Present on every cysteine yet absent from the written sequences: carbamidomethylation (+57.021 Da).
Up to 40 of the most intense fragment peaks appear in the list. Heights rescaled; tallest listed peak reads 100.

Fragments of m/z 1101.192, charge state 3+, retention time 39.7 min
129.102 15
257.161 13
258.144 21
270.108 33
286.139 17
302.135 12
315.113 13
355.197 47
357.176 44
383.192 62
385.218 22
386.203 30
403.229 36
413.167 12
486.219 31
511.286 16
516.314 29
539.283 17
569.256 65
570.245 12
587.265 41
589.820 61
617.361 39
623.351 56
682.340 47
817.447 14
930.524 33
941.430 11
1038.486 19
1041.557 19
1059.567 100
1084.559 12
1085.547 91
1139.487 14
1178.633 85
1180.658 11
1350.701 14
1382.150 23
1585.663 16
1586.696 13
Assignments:
  129.102 a(2)
  258.144 y(2)-H2O
  270.108 internal PN(+0.98)G
  286.139 internal N(+0.98)GI
  315.113 internal PGC
  383.192 internal PN(+0.98)GI
  413.167 internal PAED
  511.286 a(6)
  539.283 b(6)
  589.820 y(10)²⁺
  623.351 y(5)
  1038.486 b(11)
  1178.633 y(10)
  1350.701 y(12)
  1382.150 y(26)²⁺
Putative peptide: GVPN(+0.98)GIPAEDSEQLASGQEAGDPGCLKPLHEK (prob. 0.60)

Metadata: Biological source: Homo sapiens. The sample: clinical group: histologically normal; time: adult; material: monocytes; extract: basic reversed-phase peptide fractionation; method: basic reversed-phase fractionation, LTQ Orbitrap Elite; fraction: 24. Protein digestion was performed with trypsin. Ion dissociation was performed by HCD.